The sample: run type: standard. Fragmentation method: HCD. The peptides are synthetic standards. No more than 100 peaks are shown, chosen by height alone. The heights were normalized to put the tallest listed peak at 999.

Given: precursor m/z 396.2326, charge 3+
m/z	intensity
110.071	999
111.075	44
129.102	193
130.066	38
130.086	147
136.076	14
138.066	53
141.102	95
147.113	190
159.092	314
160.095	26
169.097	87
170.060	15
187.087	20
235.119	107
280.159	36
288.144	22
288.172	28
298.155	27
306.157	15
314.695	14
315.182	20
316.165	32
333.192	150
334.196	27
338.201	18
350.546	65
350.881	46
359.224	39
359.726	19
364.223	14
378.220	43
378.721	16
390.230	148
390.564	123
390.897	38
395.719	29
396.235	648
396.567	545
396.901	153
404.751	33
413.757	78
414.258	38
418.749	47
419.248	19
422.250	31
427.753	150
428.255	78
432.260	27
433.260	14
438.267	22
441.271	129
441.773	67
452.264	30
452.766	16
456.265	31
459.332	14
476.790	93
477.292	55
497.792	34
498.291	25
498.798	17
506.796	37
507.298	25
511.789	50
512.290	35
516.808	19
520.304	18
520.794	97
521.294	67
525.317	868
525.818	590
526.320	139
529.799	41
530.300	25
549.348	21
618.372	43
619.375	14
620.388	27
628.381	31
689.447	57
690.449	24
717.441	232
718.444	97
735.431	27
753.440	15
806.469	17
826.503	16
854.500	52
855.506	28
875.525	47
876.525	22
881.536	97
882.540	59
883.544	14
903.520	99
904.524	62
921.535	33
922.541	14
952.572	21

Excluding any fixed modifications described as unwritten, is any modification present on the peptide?
No, none to report.

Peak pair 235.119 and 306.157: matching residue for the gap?
The match is alanine (A): gap 71.038, residue mass 71.037.

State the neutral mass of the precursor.
1185.676 Da [(m/z − 1.00728) × 3].

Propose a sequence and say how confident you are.
1. HPAPRPVVWK [almost certain, 99%]

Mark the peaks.
110.07 is imm. H, 111.08 is imm. H M+1, 129.10 is y1-H2O, 130.09 is y1-NH3, 141.10 is PA-CO internal, 147.11 is y1, 159.09 is imm. W, 160.10 is imm. W M+1, 169.10 is PA internal, 235.12 is b2, 280.16 is b5(2+), 288.14 is b3-H2O, 306.16 is b3, 314.70 is y5(2+), 315.18 is y2-H2O, 316.17 is y2-NH3, 333.19 is y2, 334.20 is y2 M+1, 350.55 is y9(3+), 350.88 is y9(3+) M+1, 378.22 is b7(2+), 378.72 is b7(2+) M+1, 390.23 is p-H2O(3+), 390.56 is p-H2O(3+) M+1, 390.90 is p-H2O(3+) M+2, 396.24 is p(3+), 396.57 is p(3+) M+1, 396.90 is p(3+) M+2, 418.75 is b8-H2O(2+), 419.25 is b8-H2O(2+) M+1, 422.25 is PAPR internal, 427.75 is b8(2+), 428.26 is b8(2+) M+1, 432.26 is y3, 433.26 is y3 M+1, 441.27 is y7(2+), 441.77 is y7(2+) M+1, 476.79 is y8(2+), 477.29 is y8(2+) M+1, 511.79 is b9-H2O(2+), 512.29 is b9-H2O(2+) M+1, 516.81 is y9-NH3(2+), 520.79 is b9(2+), 521.29 is b9(2+) M+1, 525.32 is y9(2+), 525.82 is y9(2+) M+1, 526.32 is y9(2+) M+2, 549.35 is PRPVV internal, 618.37 is PAPRPV internal, 619.38 is PAPRPV internal M+1, 628.38 is y5, 735.43 is PRPVVW internal, 826.50 is a8, 854.50 is b8, 855.51 is b8 M+1, 881.54 is y7, 882.54 is y7 M+1, 883.54 is y7 M+2, 952.57 is y8